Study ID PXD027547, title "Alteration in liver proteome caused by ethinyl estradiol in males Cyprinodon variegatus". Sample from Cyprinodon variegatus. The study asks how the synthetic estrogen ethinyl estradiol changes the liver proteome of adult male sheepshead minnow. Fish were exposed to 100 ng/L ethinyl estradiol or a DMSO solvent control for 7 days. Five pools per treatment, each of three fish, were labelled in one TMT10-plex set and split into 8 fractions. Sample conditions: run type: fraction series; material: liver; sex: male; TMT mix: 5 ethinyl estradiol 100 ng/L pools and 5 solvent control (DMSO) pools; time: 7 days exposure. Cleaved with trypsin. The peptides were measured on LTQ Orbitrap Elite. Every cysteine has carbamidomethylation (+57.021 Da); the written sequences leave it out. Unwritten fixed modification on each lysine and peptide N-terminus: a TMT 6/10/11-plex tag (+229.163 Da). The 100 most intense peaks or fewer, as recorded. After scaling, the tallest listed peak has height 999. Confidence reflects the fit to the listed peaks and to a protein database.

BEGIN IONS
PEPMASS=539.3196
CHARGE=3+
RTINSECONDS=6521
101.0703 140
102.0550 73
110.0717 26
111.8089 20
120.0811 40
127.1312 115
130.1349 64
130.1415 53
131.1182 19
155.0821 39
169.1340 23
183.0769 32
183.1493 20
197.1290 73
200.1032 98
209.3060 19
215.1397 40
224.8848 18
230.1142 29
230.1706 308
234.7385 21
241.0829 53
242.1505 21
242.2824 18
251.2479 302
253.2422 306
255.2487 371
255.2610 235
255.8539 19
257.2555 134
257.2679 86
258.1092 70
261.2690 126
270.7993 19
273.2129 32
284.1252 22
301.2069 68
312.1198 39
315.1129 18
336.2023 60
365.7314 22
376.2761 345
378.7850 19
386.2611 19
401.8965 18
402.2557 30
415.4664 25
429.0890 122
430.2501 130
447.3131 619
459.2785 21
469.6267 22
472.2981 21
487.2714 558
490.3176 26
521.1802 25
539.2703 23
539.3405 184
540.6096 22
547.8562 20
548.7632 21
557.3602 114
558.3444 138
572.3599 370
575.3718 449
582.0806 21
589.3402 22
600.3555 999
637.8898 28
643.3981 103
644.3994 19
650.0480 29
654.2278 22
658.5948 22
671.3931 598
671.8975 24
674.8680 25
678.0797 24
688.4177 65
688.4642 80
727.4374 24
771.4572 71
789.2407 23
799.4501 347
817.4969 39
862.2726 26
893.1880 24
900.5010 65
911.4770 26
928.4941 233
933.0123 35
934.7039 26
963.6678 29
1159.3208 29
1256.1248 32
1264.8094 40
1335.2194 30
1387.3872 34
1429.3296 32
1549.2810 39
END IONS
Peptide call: AEGLAQELQAK (almost certain)
Precursor mass error: +1.4 ppm
Cleavages seen: 10 of 10
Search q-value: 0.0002
Source protein: Myosin-9 (A0A3Q2DV74)
Protein positions: 1249-1259
Protein's organism: Cyprinodon variegatus
Measured neutral mass: 1614.937 Da
Stretches of unproven order: none
Identified fragments:
immonium Q 101.0703
immonium E 102.0550
reporter 127.1312
reporter 130.1349
reporter 130.1415
internal AQ 200.1032
internal QE-CO 230.1142
tag ion 230.1706
internal LQ 242.1505
internal QE 258.1092
a1 273.2129
b1 301.2069
y1 376.2761
a2 402.2557
b2 430.2501
y2 447.3131
a3 459.2785
b3 487.2714
y3-H2O 557.3602
y3-NH3 558.3444
a4 572.3599
y3 575.3718
b4 600.3555
a5 643.3981
a5 isotope 644.3994
b5 671.3931
a6 771.4572
b6 799.4501
y5 817.4969
a7 900.5010
b7 928.4941